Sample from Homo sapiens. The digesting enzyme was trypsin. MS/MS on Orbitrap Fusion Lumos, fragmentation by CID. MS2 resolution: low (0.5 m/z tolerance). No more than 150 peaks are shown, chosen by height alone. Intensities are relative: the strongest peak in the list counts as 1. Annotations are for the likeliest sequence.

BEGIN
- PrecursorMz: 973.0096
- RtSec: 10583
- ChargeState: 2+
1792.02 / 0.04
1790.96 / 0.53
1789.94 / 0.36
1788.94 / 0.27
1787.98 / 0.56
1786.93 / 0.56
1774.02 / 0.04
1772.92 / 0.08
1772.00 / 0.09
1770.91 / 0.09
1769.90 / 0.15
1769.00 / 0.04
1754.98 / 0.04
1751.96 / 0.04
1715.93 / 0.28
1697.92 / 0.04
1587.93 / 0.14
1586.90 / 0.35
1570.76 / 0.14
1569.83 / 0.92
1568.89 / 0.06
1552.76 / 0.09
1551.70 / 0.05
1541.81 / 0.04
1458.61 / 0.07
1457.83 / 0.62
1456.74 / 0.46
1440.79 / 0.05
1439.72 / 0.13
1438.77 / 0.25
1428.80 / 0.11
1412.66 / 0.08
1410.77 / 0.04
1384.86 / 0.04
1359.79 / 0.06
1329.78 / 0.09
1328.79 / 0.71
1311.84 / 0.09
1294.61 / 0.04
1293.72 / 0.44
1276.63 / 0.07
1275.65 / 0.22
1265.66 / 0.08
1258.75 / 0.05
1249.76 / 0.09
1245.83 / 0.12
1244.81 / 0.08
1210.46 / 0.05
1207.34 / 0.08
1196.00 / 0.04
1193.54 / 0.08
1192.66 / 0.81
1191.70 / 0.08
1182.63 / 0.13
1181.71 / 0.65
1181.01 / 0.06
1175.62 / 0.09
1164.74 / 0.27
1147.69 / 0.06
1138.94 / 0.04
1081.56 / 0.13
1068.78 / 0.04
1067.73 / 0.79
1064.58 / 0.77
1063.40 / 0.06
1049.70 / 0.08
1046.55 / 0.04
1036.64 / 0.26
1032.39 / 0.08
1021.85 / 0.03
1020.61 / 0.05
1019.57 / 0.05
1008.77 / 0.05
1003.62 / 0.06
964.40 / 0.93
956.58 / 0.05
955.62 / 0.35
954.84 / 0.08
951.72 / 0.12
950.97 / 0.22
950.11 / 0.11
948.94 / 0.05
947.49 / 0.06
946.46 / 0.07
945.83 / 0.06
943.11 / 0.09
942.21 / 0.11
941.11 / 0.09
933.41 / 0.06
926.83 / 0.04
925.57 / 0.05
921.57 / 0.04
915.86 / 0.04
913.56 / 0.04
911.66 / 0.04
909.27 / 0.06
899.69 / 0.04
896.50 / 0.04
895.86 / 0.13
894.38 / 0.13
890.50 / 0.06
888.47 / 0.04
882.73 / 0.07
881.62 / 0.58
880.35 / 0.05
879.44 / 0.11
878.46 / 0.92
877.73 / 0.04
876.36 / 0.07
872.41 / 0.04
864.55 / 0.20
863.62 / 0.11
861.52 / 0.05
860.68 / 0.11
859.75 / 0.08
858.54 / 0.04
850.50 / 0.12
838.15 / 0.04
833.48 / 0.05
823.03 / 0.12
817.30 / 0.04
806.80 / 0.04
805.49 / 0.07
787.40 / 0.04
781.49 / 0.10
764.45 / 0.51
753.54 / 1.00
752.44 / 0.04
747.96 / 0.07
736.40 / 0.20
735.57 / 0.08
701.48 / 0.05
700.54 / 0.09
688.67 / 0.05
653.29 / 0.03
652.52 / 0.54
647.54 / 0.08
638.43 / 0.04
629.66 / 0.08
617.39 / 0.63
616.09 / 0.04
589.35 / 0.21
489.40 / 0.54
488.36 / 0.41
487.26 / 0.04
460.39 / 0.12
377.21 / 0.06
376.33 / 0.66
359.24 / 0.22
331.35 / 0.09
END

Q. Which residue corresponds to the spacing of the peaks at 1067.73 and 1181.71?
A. Here the gap is 113.98, a match for asparagine (N) with its residue mass of 114.04.

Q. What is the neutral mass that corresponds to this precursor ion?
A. (m/z − 1.00728) × 2 = 1944.005 Da.

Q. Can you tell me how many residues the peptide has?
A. 11 residues.

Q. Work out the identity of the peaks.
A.
376.33 → y1
489.40 → y2
652.52 → y3
753.54 → y4
881.62 → y5
1067.73 → y6
1181.71 → y7
1328.79 → y8
1457.83 → y9
1586.90 → y10
359.24 → b1
488.36 → b2
617.39 → b3
764.45 → b4
878.46 → b5
1064.58 → b6
1192.66 → b7
1293.72 → b8
1456.74 → b9
1569.83 → b10
735.57 → y4-H2O
863.62 → y5-H2O
864.55 → y5-NH3
1049.70 → y6-H2O
1164.74 → y7-NH3
1311.84 → y8-NH3
1568.89 → y10-H2O
1046.55 → b6-H2O
1175.62 → b7-NH3
1275.65 → b8-H2O
1438.77 → b9-H2O
1552.76 → b10-NH3
331.35 → a1
460.39 → a2
589.35 → a3
736.40 → a4
850.50 → a5
1265.66 → a8
1541.81 → a10
964.40 → precursor-H2O++
377.21 → y1 isotope
879.44 → b5 isotope
882.73 → y5 isotope
1068.78 → y6 isotope
1182.63 → y7 isotope
1193.54 → b7 isotope
1294.61 → b8 isotope
1329.78 → y8 isotope
1570.76 → b10 isotope
1587.93 → y10 isotope

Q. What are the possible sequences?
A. [+229.1629]-EEEFNWQTYLK[+229.1629], 99%

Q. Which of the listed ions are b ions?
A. b1, b2, b3, b4, b5, b6, b7, b8, b9 and b10.

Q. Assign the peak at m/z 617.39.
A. m/z 617.39, ion b3, the first 3 residues (EEE), charge 1+.